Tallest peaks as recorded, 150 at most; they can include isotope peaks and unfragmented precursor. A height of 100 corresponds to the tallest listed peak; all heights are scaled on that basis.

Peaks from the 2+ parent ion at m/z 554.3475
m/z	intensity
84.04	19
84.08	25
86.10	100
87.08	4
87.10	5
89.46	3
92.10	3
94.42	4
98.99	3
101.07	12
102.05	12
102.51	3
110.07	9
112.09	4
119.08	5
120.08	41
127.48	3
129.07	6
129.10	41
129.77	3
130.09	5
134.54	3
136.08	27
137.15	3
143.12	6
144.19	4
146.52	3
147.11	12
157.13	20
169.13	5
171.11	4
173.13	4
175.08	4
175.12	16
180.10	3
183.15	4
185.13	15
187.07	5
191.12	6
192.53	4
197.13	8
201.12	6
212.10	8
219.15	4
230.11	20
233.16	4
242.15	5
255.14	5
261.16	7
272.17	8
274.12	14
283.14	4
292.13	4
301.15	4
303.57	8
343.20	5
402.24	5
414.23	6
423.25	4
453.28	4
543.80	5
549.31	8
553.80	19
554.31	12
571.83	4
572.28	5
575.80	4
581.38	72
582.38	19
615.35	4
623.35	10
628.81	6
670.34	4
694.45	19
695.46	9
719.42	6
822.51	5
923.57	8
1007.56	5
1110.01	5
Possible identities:
1) LATQLPVLPR - 99%
Modifications: none | Formula: C51H90N14O13 | Error: -0.7 ppm | Share of listed intensity explained: 44%
Peak assignments:
86.10,imm L/I
581.38,y5+
157.13,a2+
694.45,y6+
84.04,imm Q-NH3
582.38,y5+ isotope
175.12,y1+
185.13,b2+
101.07,imm Q
695.46,y6+ isotope
272.17,y2+
923.57,y8+
414.23,b4+
822.51,y7+
87.10,imm L/I isotope
343.20,internal TQL
255.14,y2-NH3+
283.14,internal ATQ-H2O
453.28,y8-H2O++
301.15,internal ATQ
112.09,imm R-NH3

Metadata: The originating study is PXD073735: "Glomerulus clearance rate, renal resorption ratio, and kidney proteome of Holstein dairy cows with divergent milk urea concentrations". The sample analysed here came from Bos taurus. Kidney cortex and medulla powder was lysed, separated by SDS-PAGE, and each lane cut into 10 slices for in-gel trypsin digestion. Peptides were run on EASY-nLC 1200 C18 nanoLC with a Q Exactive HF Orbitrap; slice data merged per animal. Enzyme used for proteolysis: trypsin. Data acquired on Q Exactive HF.